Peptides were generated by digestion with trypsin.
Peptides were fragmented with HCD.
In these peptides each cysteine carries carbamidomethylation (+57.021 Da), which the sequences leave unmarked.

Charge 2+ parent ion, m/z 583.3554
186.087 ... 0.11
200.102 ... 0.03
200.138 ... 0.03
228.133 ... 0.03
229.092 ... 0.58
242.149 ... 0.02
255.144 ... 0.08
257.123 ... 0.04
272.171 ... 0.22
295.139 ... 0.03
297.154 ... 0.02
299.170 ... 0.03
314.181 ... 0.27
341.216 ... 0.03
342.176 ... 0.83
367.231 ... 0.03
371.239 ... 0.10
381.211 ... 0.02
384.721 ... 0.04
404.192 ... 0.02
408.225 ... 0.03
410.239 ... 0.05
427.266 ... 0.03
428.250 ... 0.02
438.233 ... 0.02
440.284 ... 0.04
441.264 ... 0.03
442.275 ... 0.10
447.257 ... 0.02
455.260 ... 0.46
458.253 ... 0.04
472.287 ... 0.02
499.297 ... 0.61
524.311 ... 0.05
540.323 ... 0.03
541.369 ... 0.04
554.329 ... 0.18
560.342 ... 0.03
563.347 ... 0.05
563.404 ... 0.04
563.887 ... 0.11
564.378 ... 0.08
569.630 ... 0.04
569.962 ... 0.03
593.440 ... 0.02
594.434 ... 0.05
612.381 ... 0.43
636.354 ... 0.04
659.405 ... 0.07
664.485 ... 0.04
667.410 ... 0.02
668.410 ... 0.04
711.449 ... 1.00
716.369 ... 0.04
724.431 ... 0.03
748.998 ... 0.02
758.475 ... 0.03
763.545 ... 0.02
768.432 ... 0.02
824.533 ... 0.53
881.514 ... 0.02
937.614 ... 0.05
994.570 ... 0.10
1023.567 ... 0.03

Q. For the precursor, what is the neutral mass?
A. (m/z − 1.00728) × 2 = 1164.696 Da.

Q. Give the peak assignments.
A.
m/z 711.449: y7
m/z 342.176: b3
m/z 499.297: y5
m/z 229.092: b2
m/z 824.533: y8
m/z 455.260: b4
m/z 612.381: y6
m/z 314.181: a3
m/z 272.171: y2
m/z 554.329: b5
m/z 371.239: y3
m/z 442.275: y4
m/z 255.144: y2-NH3
m/z 937.614: y9
m/z 440.284: int NLIV
m/z 341.216: int NLI
m/z 724.431: b7
m/z 427.266: a4
m/z 228.133: int NL
m/z 200.138: int NL-CO
m/z 667.410: b6
m/z 438.233: b4-NH3
m/z 242.149: int LGA

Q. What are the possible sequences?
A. [Carbamyl]-ANLIVLGAVPR (confidence 99%)

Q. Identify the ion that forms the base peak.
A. Ion y7 is the peak at m/z 711.449: the last 7 residues (VLGAVPR), charge 1+.

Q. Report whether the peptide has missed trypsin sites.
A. No.